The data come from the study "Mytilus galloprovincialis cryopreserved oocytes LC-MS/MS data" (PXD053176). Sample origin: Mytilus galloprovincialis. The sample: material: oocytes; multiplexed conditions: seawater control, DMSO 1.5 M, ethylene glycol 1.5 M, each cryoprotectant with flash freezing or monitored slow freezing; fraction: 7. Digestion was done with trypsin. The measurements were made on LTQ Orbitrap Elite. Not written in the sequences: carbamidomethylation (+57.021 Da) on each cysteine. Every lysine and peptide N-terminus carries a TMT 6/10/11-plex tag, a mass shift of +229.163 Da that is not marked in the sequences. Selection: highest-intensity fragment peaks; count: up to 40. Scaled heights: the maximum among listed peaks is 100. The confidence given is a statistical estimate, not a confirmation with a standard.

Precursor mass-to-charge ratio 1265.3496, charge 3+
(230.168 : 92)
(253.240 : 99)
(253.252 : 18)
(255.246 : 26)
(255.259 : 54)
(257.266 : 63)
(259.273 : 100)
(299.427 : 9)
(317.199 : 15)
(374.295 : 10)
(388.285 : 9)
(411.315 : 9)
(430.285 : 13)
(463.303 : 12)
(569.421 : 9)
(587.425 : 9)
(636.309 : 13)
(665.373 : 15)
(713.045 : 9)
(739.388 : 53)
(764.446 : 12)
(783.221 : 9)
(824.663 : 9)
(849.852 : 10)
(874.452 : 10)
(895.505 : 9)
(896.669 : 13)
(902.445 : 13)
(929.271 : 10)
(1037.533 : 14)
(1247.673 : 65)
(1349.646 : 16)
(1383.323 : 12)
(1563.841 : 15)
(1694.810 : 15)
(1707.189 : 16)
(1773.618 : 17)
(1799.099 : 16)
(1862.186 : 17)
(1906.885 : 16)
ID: SLGHDYAGSATFELIDILGKPIGDTVAMSK [0.90]
Monoisotopic mass: 3793.0580 Da
Mass error: -8.2 ppm
Explained intensity: 34%
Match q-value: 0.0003
Source protein: ZP domain-containing protein (MGAL_10B092355A, A0A8B6GHH0)
Assignments:
(230.168 : 92) "whole tag"
(253.240 : 99) "n/a"
(253.252 : 18) "n/a"
(255.246 : 26) "n/a"
(255.259 : 54) "n/a"
(257.266 : 63) "n/a"
(259.273 : 100) "n/a"
(299.427 : 9) "n/a"
(317.199 : 15) "b1+"
(374.295 : 10) "n/a"
(388.285 : 9) "n/a"
(411.315 : 9) "n/a"
(430.285 : 13) "b2+"
(463.303 : 12) "y2+"
(569.421 : 9) "n/a"
(587.425 : 9) "n/a"
(636.309 : 13) "b11-H2O++"
(665.373 : 15) "y4+"
(713.045 : 9) "n/a"
(739.388 : 53) "b5+"
(764.446 : 12) "y5+"
(783.221 : 9) "n/a"
(824.663 : 9) "n/a"
(849.852 : 10) "n/a"
(874.452 : 10) "a6+"
(895.505 : 9) "n/a"
(896.669 : 13) "n/a"
(902.445 : 13) "b6+"
(929.271 : 10) "n/a"
(1037.533 : 14) "y8+"
(1247.673 : 65) "y10+"
(1349.646 : 16) "n/a"
(1383.323 : 12) "n/a"
(1563.841 : 15) "n/a"
(1694.810 : 15) "n/a"
(1707.189 : 16) "n/a"
(1773.618 : 17) "n/a"
(1799.099 : 16) "n/a"
(1862.186 : 17) "n/a"
(1906.885 : 16) "n/a"